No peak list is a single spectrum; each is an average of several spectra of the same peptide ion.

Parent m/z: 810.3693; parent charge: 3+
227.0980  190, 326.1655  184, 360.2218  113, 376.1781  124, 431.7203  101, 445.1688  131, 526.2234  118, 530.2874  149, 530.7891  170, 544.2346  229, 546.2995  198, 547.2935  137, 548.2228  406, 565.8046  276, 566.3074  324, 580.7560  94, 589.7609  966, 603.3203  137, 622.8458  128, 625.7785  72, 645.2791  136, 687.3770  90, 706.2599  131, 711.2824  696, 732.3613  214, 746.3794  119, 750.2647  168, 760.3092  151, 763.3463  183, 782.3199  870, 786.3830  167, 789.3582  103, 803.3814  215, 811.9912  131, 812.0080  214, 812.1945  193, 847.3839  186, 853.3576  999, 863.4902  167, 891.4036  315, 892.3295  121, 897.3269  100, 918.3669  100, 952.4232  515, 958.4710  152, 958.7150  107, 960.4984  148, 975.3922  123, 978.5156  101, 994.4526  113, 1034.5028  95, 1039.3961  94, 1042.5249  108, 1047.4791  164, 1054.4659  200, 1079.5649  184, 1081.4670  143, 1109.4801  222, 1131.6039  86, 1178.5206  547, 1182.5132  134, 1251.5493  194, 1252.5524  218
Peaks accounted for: y4 376.1781, y6 +GD 548.2228, y7 +Y 711.2824, y8 +A 782.3199, y9 +A 853.3576, y10 +V 952.4232, y11 +E 1081.4670, y12 +P 1178.5206, y12++ 589.7609, b3 +LVF 360.2218, b4 +W 546.2995, b5 +G 603.3203, b6 +E 732.3613, b7 +D 847.3839, b8 +F 994.4526, b9 +D 1109.4801, b11 +AA 1251.5493, y12-H2O++ 580.7560, int(PE) 227.0980, int(PEV) 326.1655, b4 iso1 547.2935, b11 iso1 1252.5524
Assignment: LVFWGEDFDAAPEVAAYGDGDGK (0.99)
Modified residues: none | Calculated monoisotopic mass: 2428.0859 Da | Intensity explained: 55% | Backbone bonds with an ion: 15 of 22

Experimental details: This one is from Zea mays. For these spectra the fragmentation method was CID.